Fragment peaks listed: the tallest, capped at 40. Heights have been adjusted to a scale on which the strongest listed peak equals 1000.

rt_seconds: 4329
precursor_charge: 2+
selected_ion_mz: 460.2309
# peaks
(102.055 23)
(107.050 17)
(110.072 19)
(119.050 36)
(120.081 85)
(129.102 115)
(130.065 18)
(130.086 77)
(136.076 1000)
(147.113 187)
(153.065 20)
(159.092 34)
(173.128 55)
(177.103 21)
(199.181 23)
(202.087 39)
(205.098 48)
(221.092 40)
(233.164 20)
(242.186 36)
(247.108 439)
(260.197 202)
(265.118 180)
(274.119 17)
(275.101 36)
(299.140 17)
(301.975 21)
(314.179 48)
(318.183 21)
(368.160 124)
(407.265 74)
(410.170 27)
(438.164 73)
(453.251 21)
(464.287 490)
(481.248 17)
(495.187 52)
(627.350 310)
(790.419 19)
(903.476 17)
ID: EYYGFLK
Chance of being right: 99%
PTMs: none; Formula: C46H62N8O12; Mass error: -1.6 ppm; Cleavages seen: 6 of 6; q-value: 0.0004; Neutral mass: 918.447 Da; Order not shown by the fragments: none
Annotated peaks: 102.055: a1; 120.081: F immonium; 129.102: y1-H2O; 130.086: y1-NH3; 136.076: Y immonium; 147.113: y1; 177.103: internal GF-CO; 205.098: internal GF; 221.092: internal YG; 242.186: y2-H2O; 260.197: y2; 265.118: a2; 275.101: b2-H2O; 314.179: y5 2+; 318.183: internal GFL; 368.160: internal YGF; 407.265: y3; 438.164: b3-H2O; 464.287: y4; 481.248: internal YGFL; 495.187: b4-H2O; 627.350: y5; 790.419: y6

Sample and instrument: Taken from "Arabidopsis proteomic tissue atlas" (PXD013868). The analysed material came from Arabidopsis thaliana. Recorded for this sample: strain: Columbia-0; genotype: wild type. Proteins were cut into peptides with trypsin. The mass spectrometer used was Q Exactive HF, with HCD as the fragmentation method.